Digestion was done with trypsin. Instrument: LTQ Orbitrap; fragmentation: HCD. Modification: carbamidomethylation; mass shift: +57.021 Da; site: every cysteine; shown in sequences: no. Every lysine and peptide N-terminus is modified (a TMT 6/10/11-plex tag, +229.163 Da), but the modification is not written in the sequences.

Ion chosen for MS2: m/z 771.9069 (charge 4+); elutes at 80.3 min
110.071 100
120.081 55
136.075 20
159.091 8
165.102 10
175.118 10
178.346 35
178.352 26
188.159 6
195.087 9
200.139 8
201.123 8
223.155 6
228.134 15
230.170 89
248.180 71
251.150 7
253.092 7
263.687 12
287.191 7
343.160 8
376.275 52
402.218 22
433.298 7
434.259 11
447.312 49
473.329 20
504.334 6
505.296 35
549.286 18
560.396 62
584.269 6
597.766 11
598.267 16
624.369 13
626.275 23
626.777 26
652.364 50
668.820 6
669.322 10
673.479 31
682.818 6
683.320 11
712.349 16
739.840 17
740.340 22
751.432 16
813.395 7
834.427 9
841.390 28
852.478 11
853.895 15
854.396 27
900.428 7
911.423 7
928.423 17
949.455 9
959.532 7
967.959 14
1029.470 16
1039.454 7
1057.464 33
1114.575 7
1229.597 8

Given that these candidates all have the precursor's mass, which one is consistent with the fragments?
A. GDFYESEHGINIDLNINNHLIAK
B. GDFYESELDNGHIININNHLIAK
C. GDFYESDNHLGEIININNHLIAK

Option: A; peptide: GDFYESEHGINIDLNINNHLIAK.

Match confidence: 99%
Assignments: 110.071 immonium H, 120.081 immonium F, 136.075 immonium Y, 195.087 internal HG, 200.139 internal IN-CO, 223.155 internal HL-CO, 228.134 internal IN, 230.170 tag ion, 251.150 internal HL, 287.191 b1, 343.160 internal NID, 376.275 y1, 402.218 b2, 447.312 y2, 549.286 b3, 560.396 y3, 597.766 b8 2+, 598.267 b8 2+ isotope, 626.275 b9 2+, 626.777 b9 2+ isotope, 673.479 y4, 682.818 b10 2+, 712.349 b4, 739.840 b11 2+, 740.340 b11 2+ isotope, 813.395 a5, 841.390 b5, 852.478 y13-NH3 2+, 853.895 b13 2+, 854.396 b13 2+ isotope, 900.428 a6, 928.423 b6, 1029.470 a7, 1039.454 b7-H2O, 1057.464 b7